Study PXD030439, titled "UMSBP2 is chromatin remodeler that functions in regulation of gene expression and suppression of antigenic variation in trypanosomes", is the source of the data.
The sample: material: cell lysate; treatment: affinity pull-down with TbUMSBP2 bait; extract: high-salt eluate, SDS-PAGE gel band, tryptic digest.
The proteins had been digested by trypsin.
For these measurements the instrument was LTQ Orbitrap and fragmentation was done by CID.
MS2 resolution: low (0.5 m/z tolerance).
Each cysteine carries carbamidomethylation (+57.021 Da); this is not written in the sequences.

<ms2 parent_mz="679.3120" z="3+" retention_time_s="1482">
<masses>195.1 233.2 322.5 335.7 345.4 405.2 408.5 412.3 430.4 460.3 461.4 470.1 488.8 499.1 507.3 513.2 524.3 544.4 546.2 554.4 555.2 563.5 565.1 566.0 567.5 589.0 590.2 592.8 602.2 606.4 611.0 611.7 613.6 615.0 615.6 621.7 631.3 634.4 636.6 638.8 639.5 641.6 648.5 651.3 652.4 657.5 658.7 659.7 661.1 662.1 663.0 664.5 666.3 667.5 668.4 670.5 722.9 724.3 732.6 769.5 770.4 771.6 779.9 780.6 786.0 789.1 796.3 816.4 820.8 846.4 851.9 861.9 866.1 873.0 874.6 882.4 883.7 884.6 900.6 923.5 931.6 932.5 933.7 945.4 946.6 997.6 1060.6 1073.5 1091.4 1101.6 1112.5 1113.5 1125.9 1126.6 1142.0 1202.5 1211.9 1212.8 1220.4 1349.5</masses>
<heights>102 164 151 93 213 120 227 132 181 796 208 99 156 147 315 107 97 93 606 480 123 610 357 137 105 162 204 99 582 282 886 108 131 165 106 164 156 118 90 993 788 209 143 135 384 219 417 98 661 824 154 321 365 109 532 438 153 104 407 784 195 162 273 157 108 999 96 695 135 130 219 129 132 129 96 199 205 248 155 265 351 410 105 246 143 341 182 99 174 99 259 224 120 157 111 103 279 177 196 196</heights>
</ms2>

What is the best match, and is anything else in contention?
RPSEFAQCDEENIDAVR - 99%

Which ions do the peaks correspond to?
- b13++, 789.1
- y10++ or b10++, 611.0
- y4+, 460.3
- y7+ or b7+, 816.4
- b9++, 546.2
- b12++, 732.6
- b16++, 931.6
- y8+, 945.4
- y3+, 345.4
- y4+ isotope, 461.4
- b11+, 1349.5
- b10+ or y10+, 1220.4
- y9+, 1060.6
- b9+, 1091.4
- b8++, 488.8
- y8+ isotope, 946.6
- b14++, 846.4
- b15-H2O++, 873.0
- b4+, 470.1

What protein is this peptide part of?
Calpain, putative (Tb08.28A12.350, Q57WJ7), residues 259 to 275.

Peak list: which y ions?
y3, y4, y8 and y9.

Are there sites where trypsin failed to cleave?
Zero missed sites.

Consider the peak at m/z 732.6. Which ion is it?
m/z 732.6: b12++, the first 12 residues (RPSEFAQCDEEN), charge 2+.